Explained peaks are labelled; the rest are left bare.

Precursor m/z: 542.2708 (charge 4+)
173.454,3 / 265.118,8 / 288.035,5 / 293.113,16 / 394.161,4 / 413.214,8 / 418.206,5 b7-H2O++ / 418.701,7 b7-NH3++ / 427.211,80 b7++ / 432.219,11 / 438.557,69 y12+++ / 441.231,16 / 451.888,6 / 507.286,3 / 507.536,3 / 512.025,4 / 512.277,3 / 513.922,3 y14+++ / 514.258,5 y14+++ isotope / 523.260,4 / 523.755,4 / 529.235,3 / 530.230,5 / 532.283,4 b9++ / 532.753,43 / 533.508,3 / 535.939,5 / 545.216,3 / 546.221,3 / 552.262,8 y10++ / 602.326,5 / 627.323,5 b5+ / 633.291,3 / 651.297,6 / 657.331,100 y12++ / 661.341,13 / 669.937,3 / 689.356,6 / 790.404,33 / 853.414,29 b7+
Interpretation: QRLDNPEPISN[+0.9840]GRPQSNSR
Certainty: 35%

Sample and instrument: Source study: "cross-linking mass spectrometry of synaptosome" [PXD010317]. The sample under study is from Mus musculus. Sample details: run type: fraction series; strain: C57BL/6; material: hippocampus; extract: synaptosome fraction; treatment: DSSO cross-linking; fraction: SCX fraction 17. Cleavage enzyme: trypsin. Instrument: LTQ Orbitrap Elite; fragmentation: CID.